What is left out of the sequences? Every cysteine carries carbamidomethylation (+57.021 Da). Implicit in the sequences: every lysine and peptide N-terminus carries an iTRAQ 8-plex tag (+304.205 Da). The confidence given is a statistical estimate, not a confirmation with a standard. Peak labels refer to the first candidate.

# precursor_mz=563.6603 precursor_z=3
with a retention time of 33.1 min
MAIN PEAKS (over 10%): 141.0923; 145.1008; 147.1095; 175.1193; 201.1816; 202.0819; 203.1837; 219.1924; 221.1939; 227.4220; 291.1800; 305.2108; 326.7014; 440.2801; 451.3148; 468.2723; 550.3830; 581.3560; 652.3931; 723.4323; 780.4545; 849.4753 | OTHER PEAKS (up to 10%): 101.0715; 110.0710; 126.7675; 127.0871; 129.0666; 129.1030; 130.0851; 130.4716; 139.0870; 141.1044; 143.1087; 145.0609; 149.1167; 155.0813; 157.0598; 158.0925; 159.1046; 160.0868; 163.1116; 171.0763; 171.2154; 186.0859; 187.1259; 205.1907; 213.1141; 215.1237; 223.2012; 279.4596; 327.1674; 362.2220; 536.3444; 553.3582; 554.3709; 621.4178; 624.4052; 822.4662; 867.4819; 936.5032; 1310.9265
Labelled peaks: y1+ = 451.3148, b1+ = 468.2723, b3+ = 652.3931, b2+ = 581.3560, y2+ = 550.3830, b4+ = 723.4323, b5+ = 780.4545, SN internal = 202.0819, cleaved tag = 305.2108, b6-H2O+ = 849.4753, a1+ = 440.2801, y3+ = 621.4178, a2+ = 553.3582, AG internal = 129.0666, b7-H2O+ = 936.5032, b6+ = 867.4819, NA internal = 186.0859, NA-CO internal = 158.0925, AG-CO internal = 101.0715, GS internal = 145.0609
Rank 1: YLAAGSSNAVK 99%
Chemical formula: C61[13C]14H125N19[15N]2O22; Calculated monoisotopic mass: 1687.9718 Da; Precursor mass error: -7.6 ppm; Matched intensity: 57%; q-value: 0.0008; Protein's organism: Capra hircus

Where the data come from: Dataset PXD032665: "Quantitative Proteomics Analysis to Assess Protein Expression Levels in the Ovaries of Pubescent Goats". The specimen is from Capra hircus. Experimental condition: strain: Anhui white goat; material: ovary; itraq mix: prepubertal and pubertal ovaries. The digest was prepared with trypsin. Spectrometer: Q Exactive HF.